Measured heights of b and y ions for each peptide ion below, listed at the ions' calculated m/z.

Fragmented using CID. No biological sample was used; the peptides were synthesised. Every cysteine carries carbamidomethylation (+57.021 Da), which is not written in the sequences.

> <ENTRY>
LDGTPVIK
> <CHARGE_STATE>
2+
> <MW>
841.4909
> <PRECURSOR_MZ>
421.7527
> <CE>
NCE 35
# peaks
147.113	0.05 [y1]
229.118	0.37 [b2]
260.197	0.02 [y2]
286.140	0.02 [b3]
359.265	0.03 [y3]
387.187	0.04 [b4]
456.318	0.25 [y4]
557.366	0.03 [y5]
614.387	1.00 [y6]
696.393	0.03 [b7]
729.414	0.24 [y7]
$$$$

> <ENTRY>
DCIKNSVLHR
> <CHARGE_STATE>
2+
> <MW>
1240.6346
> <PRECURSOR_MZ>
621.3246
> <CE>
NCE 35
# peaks
175.119	0.02 [y1]
276.065	0.22 [b2]
312.178	0.14 [y2]
389.149	0.09 [b3]
425.262	0.22 [y3]
427.254	0.11 [y7++]
483.796	0.16 [y8++]
524.330	0.11 [y4]
534.269	0.03 [b9++]
563.811	1.00 [y9++]
611.362	0.95 [y5]
631.287	0.06 [b5]
718.319	0.02 [b6]
725.405	0.80 [y6]
817.387	0.03 [b7]
853.500	0.45 [y7]
930.471	0.06 [b8]
966.584	0.11 [y8]
1067.530	0.20 [b9]
$$$$

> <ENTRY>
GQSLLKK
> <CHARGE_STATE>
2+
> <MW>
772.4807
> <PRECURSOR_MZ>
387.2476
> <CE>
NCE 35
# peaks
147.113	0.16 [y1]
186.087	0.30 [b2]
273.119	0.09 [b3]
275.208	0.11 [y2]
294.708	0.03 [y5++]
314.195	0.03 [b6++]
358.737	0.10 [y6++]
499.287	0.12 [b5]
501.376	0.21 [y4]
588.408	1.00 [y5]
627.382	0.03 [b6]
$$$$

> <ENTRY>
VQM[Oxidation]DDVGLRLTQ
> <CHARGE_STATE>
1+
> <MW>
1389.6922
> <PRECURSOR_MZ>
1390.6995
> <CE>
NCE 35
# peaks
517.309	0.01 [y4]
630.393	0.01 [y5]
687.415	0.04 [y6]
786.483	1.00 [y7]
901.510	0.92 [y8]
1016.537	0.07 [y9]
1030.499	0.03 [b9]
1163.573	0.03 [y10]
1244.630	0.12 [b11]
1291.631	0.09 [y11]
$$$$

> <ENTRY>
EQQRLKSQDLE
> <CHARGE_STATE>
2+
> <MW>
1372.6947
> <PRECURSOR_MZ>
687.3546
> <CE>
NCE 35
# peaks
258.108	0.02 [b2]
261.145	0.04 [y2]
376.171	0.04 [y3]
386.167	0.01 [b3]
392.227	0.01 [b6++]
416.724	0.08 [y7++]
435.743	0.03 [b7++]
494.775	0.01 [y8++]
499.773	0.13 [b8++]
504.230	0.05 [y4]
542.268	0.17 [b4]
557.286	0.98 [b9++]
558.804	0.11 [y9++]
591.262	0.36 [y5]
613.828	0.31 [b10++]
622.833	0.39 [y10++]
655.352	0.35 [b5]
719.357	0.15 [y6]
783.447	1.00 [b6]
832.441	0.08 [y7]
870.479	0.09 [b7]
988.542	0.07 [y8]
998.538	0.10 [b8]
1113.565	0.09 [b9]
1116.601	0.06 [y9]
$$$$

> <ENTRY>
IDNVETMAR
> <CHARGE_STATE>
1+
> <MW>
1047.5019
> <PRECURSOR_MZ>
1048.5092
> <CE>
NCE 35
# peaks
478.244	0.10 [y4]
706.355	0.02 [y6]
803.360	0.14 [b7]
820.398	1.00 [y7]
874.398	0.01 [b8]
$$$$

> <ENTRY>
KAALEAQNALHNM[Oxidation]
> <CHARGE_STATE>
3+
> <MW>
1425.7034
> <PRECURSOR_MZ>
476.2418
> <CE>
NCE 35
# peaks
166.053	0.03 [y1]
200.139	0.06 [b2]
257.155	0.02 [b5++]
265.623	0.02 [y4++]
271.176	0.02 [b3]
280.096	0.06 [y2]
292.674	0.06 [b6++]
301.142	0.07 [y5++]
356.703	0.19 [b7++]
358.163	0.16 [y6++]
384.261	0.16 [b4]
413.725	0.48 [b8++]
417.155	0.19 [y3]
422.193	0.16 [y7++]
449.243	1.00 [b9++]
457.711	0.10 [y8++]
505.785	0.09 [b10++]
513.303	0.36 [b5]
522.232	0.04 [y9++]
530.239	0.94 [y4]
574.315	0.11 [b11++]
584.340	0.24 [b6]
601.276	0.30 [y5]
614.293	0.03 [y11++]
631.336	0.16 [b12++]
649.812	0.04 [y12++]
712.399	0.13 [b7]
715.319	0.36 [y6]
826.442	0.08 [b8]
843.378	0.01 [y7]
897.479	0.04 [b9]
$$$$

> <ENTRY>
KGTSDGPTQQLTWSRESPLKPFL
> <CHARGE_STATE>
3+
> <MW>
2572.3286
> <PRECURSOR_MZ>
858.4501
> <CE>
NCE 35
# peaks
245.119	0.01 [b5++]
279.170	0.01 [y2]
376.223	0.14 [y3]
489.230	0.08 [b5]
504.318	0.02 [y4]
714.455	0.02 [y6]
744.352	0.01 [b8]
801.487	0.01 [y7]
822.410	0.02 [b15++]
886.932	0.04 [b16++]
930.529	0.10 [y8]
1000.469	0.01 [b10]
1014.549	0.02 [y17++]
1035.516	0.20 [b19++]
1043.060	0.18 [y18++]
1086.631	0.01 [y9]
1099.564	1.00 [b20++]
1100.573	0.31 [y19++]
1113.553	0.01 [b11]
1144.089	0.02 [y20++]
1214.601	0.02 [b12]
1223.124	0.08 [y22++]
$$$$

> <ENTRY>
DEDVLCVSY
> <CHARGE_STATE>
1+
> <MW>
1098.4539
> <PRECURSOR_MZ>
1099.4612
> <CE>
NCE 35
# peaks
360.104	0.02 [b3]
459.172	0.03 [b4]
528.212	0.20 [y4]
572.256	0.06 [b5]
641.296	0.11 [y5]
732.287	0.21 [b6]
740.365	0.15 [y6]
831.355	1.00 [b7]
855.392	0.03 [y7]
918.387	0.54 [b8]
$$$$

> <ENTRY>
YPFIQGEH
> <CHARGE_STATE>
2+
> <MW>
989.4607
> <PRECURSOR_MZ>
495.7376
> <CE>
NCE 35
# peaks
156.077	0.07 [y1]
261.123	0.17 [b2]
342.141	0.12 [y3]
365.680	0.12 [y6++]
408.192	0.12 [b3]
414.206	1.00 [y7++]
470.199	0.16 [y4]
521.276	0.06 [b4]
583.283	0.21 [y5]
649.334	0.04 [b5]
730.352	0.48 [y6]
827.405	0.12 [y7]
835.398	0.11 [b7]
$$$$

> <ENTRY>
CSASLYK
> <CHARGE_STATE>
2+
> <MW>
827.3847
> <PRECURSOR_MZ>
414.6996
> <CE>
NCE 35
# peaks
147.113	0.03 [y1]
248.070	0.07 [b2]
291.168	0.01 [y5++]
310.176	0.13 [y2]
319.107	0.05 [b3]
406.139	1.00 [b4]
423.260	0.04 [y3]
510.292	0.13 [y4]
519.223	0.01 [b5]
581.329	0.26 [y5]
668.361	0.05 [y6]
682.286	0.02 [b6]
$$$$

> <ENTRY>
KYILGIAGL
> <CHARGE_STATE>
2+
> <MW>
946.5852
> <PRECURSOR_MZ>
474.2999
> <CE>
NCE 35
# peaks
189.123	0.31 [y2]
260.160	0.47 [y3]
292.166	0.04 [b2]
373.245	0.11 [y4]
380.242	0.04 [b7++]
405.250	0.28 [b3]
408.753	0.54 [b8++]
430.266	0.57 [y5]
518.334	0.65 [b4]
543.350	0.33 [y6]
575.355	0.14 [b5]
656.434	0.05 [y7]
688.439	1.00 [b6]
759.476	0.57 [b7]
816.498	0.72 [b8]
$$$$